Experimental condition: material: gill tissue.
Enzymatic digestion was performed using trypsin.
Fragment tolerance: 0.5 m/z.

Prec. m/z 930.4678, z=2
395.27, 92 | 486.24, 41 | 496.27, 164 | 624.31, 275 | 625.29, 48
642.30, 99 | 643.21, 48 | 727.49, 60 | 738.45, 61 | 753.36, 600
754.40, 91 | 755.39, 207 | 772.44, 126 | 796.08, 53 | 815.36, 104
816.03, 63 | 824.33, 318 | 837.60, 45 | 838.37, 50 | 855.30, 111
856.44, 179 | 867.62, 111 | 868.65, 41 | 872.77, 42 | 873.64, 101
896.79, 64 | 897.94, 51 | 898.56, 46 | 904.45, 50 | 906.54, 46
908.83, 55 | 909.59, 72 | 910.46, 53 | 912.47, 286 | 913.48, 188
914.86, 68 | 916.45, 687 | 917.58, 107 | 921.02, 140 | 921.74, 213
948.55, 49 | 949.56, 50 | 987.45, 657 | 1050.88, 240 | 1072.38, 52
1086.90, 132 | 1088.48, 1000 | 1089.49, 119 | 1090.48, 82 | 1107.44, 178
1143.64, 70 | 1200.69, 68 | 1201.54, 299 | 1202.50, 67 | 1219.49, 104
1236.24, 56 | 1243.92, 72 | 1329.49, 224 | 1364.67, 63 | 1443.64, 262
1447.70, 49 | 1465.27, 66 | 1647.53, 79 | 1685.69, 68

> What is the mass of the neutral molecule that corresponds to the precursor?
Subtract 1.00728 from the m/z and multiply the result by 2: 1858.921 Da.

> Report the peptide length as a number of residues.
It has 16 residues.

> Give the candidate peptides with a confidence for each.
{"LVGFNQLTAYEQTGYR": "high, 99%"}

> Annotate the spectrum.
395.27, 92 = y3 | 486.24, 41 = unassigned | 496.27, 164 = y4 | 624.31, 275 = y5 | 625.29, 48 = y5 13C
642.30, 99 = b6-NH3 | 643.21, 48 = b6-NH3 13C | 727.49, 60 = unassigned | 738.45, 61 = unassigned | 753.36, 600 = y6
754.40, 91 = unassigned | 755.39, 207 = b7-NH3 | 772.44, 126 = b7 | 796.08, 53 = y13²⁺ | 815.36, 104 = y14-H2O²⁺
816.03, 63 = unassigned | 824.33, 318 = y14²⁺ | 837.60, 45 = unassigned | 838.37, 50 = unassigned | 855.30, 111 = unassigned
856.44, 179 = b8-NH3 | 867.62, 111 = unassigned | 868.65, 41 = unassigned | 872.77, 42 = unassigned | 873.64, 101 = unassigned
896.79, 64 = unassigned | 897.94, 51 = unassigned | 898.56, 46 = unassigned | 904.45, 50 = unassigned | 906.54, 46 = unassigned
908.83, 55 = unassigned | 909.59, 72 = unassigned | 910.46, 53 = unassigned | 912.47, 286 = unassigned | 913.48, 188 = unassigned
914.86, 68 = unassigned | 916.45, 687 = y7 | 917.58, 107 = y7 13C | 921.02, 140 = unassigned | 921.74, 213 = parent-H2O²⁺
948.55, 49 = unassigned | 949.56, 50 = unassigned | 987.45, 657 = y8 | 1050.88, 240 = unassigned | 1072.38, 52 = unassigned
1086.90, 132 = unassigned | 1088.48, 1000 = y9 | 1089.49, 119 = y9 13C | 1090.48, 82 = unassigned | 1107.44, 178 = b10
1143.64, 70 = unassigned | 1200.69, 68 = unassigned | 1201.54, 299 = y10 | 1202.50, 67 = y10 13C | 1219.49, 104 = unassigned
1236.24, 56 = unassigned | 1243.92, 72 = unassigned | 1329.49, 224 = y11 | 1364.67, 63 = b12 | 1443.64, 262 = y12
1447.70, 49 = b13-H2O | 1465.27, 66 = unassigned | 1647.53, 79 = unassigned | 1685.69, 68 = b15

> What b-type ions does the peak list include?
b7, b10, b12 and b15.

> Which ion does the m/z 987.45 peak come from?
The annotation at m/z 987.45 is y8, which stands for the last 8 residues (AYEQTGYR), charge 1+.

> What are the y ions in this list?
y3, y4, y5, y6, y7, y8, y9, y10, y11, y12, y13 and y14.

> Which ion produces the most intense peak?
m/z 1088.48: y9, the last 9 residues (TAYEQTGYR), charge 1+.